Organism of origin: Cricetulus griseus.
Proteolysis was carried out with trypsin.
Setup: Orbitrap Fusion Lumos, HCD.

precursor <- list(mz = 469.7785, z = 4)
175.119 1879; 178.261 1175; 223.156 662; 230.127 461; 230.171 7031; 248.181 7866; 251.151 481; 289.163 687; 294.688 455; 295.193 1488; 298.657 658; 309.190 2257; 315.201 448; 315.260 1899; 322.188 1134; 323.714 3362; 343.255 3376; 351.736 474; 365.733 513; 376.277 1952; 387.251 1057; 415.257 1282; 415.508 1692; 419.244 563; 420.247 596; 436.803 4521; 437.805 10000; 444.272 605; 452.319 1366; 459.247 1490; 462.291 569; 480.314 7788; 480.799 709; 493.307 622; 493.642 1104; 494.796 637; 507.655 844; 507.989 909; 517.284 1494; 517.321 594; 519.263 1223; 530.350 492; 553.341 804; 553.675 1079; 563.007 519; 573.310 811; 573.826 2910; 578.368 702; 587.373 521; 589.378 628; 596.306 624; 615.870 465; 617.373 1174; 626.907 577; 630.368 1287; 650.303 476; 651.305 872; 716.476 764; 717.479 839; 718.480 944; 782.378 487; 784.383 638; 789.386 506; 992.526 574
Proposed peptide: [+229.1629]-IHHLLNTGDNRK[+229.1629], 99%
PTMs: a TMT 6/10/11-plex tag on the N-terminus and a TMT 6/10/11-plex tag on K12
Elemental formula: C76[13C]8H140N24[15N]2O22
Calculated monoisotopic mass: 1875.0845 Da
Precursor mass error: +0.2 ppm
Matched intensity: 39%
Cleavages seen: 7 of 11
Protein's organism: Cricetulus griseus
Order not fixed by the main ion series: N6-D9, N10-R11
Marked peaks:
175.119 1879 (n/a); 178.261 1175 (n/a); 223.156 662 (n/a); 230.127 461 (n/a); 230.171 7031 (whole tag); 248.181 7866 (n/a); 251.151 481 (n/a); 289.163 687 (n/a); 294.688 455 (n/a); 295.193 1488 (n/a); 298.657 658 (n/a); 309.190 2257 (b3^2+); 315.201 448 (y3-NH3^2+); 315.260 1899 (a1); 322.188 1134 (n/a); 323.714 3362 (y3^2+); 343.255 3376 (b1); 351.736 474 (n/a); 365.733 513 (b4^2+); 376.277 1952 (y1); 387.251 1057 (n/a); 415.257 1282 (n/a); 415.508 1692 (n/a); 419.244 563 (n/a); 420.247 596 (n/a); 436.803 4521 (n/a); 437.805 10000 (n/a); 444.272 605 (n/a); 452.319 1366 (a2); 459.247 1490 (n/a); 462.291 569 (n/a); 480.314 7788 (b2); 480.799 709 (n/a); 493.307 622 (n/a); 493.642 1104 (n/a); 494.796 637 (n/a); 507.655 844 (n/a); 507.989 909 (n/a); 517.284 1494 (y7^2+); 517.321 594 (n/a); 519.263 1223 (n/a); 530.350 492 (n/a); 553.341 804 (n/a); 553.675 1079 (n/a); 563.007 519 (n/a); 573.310 811 (n/a); 573.826 2910 (y8^2+); 578.368 702 (n/a); 587.373 521 (n/a); 589.378 628 (a3); 596.306 624 (n/a); 615.870 465 (n/a); 617.373 1174 (b3); 626.907 577 (n/a); 630.368 1287 (y9^2+); 650.303 476 (n/a); 651.305 872 (n/a); 716.476 764 (n/a); 717.479 839 (n/a); 718.480 944 (n/a); 782.378 487 (n/a); 784.383 638 (n/a); 789.386 506 (n/a); 992.526 574 (n/a)